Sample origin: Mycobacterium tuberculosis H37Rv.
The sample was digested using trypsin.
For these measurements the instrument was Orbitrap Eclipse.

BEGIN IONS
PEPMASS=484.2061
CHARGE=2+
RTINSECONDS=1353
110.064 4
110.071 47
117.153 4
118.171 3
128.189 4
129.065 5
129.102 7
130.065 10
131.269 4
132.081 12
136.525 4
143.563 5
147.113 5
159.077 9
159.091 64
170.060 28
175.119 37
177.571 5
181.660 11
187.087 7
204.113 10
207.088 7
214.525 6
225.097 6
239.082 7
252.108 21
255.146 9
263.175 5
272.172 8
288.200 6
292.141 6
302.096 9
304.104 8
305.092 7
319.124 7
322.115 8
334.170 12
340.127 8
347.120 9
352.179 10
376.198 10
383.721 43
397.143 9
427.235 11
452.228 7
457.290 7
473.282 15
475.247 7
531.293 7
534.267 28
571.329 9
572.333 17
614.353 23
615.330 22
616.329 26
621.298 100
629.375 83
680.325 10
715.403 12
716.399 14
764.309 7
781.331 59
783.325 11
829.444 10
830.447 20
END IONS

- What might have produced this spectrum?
  1. WC[Carbamidomethyl]SGTSNR (0.99)

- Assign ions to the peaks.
  621.30 is y6 | 159.09 is Imm-W | 781.33 is y7 | 175.12 is y1 | 534.27 is y5 | 376.20 is y3 | 347.12 is b2 | 764.31 is y7-17 | 319.12 is a2 | 305.09 is C[Carbamidomethyl]SG internal

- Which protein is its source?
  Conserved protein (Rv0466, O53751), residues 88 to 95.

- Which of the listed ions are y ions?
  y1, y3, y5, y6 and y7.

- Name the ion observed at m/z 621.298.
  Ion: y6. m/z: 621.298. Corresponds to the last 6 residues (SGTSNR), charge 1+.

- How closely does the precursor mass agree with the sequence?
  The theoretical value, m/z 484.2062, yields a relative error of -0.1 ppm.